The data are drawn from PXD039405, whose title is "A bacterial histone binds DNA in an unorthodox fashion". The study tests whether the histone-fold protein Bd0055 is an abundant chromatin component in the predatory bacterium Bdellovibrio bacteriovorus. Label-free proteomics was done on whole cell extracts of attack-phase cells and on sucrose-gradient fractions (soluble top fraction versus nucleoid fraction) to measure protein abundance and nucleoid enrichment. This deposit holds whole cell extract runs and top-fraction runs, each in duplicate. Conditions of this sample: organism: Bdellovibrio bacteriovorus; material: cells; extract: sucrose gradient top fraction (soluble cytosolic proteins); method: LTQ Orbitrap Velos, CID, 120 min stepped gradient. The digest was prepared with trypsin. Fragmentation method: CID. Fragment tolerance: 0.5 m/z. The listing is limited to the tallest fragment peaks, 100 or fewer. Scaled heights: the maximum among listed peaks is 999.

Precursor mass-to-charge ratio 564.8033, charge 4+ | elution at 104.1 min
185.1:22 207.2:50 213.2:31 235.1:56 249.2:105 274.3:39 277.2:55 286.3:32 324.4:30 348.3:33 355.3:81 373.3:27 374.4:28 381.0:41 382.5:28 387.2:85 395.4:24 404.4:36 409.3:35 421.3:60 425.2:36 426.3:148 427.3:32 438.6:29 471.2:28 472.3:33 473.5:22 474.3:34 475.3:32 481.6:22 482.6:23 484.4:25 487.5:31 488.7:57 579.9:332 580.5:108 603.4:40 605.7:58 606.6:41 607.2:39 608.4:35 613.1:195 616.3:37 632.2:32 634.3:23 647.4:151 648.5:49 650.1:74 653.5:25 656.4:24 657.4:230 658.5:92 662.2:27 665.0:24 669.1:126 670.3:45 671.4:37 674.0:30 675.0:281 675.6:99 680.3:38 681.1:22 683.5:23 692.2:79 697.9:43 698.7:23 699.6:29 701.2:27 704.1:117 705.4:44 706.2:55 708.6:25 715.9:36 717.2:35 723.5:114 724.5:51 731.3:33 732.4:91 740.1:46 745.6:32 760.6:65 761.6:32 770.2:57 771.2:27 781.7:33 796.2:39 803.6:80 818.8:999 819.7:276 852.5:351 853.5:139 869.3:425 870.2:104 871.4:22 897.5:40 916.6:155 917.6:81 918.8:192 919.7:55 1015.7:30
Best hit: FSGEVTPESLHAAGLISK(+58.01)GAVK
How sure: 0.65
Other candidates: none
Fragment assignments: a2 (207.2), b2 (235.1), y4 (374.4), b4 (421.3), y17³⁺ (579.9), y18³⁺ (613.1), y6 (647.4), y6 iso1 (648.5), y20³⁺ (675.0), y21³⁺ or b21³⁺ (704.1), y16²⁺ (818.8), y17²⁺ (869.3), y18²⁺ (918.8)